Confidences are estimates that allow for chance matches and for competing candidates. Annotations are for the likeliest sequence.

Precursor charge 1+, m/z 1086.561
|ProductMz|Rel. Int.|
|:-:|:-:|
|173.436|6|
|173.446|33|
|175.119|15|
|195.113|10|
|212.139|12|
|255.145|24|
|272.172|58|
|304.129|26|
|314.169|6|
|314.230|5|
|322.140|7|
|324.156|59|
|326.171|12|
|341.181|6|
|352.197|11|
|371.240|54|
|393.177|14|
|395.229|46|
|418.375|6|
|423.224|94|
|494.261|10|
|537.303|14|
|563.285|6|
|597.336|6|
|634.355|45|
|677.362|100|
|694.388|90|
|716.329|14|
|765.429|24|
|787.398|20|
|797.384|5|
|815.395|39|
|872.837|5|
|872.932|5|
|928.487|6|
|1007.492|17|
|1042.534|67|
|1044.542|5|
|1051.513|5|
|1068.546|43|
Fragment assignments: y1 +R 175.119; y2 +P 272.172; y3 +V 371.240; y5 +PE 597.336; y6 +P 694.388; y7 +A 765.429; y8 +Y 928.487; b3 +GTY 322.140; b4 +A 393.177; b7 +PPE 716.329; b8 +V 815.395; y6-17 677.362; b8-18 797.384; a8 787.398; parent-18 1068.546; int PP 195.113; int PPE 324.156; int PEV 326.171; int PPEV 423.224
Suggested sequence: GTYAPPEVPR, 99%
Formula: C49H75N13O15
Monoisotopic mass: 1085.5506 Da
Explained intensity: 65%
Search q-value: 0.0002

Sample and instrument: In terms of species, the sample is from Homo sapiens. The peptides went into the measurement without being digested by a protease. MS/MS acquired on Orbitrap Fusion.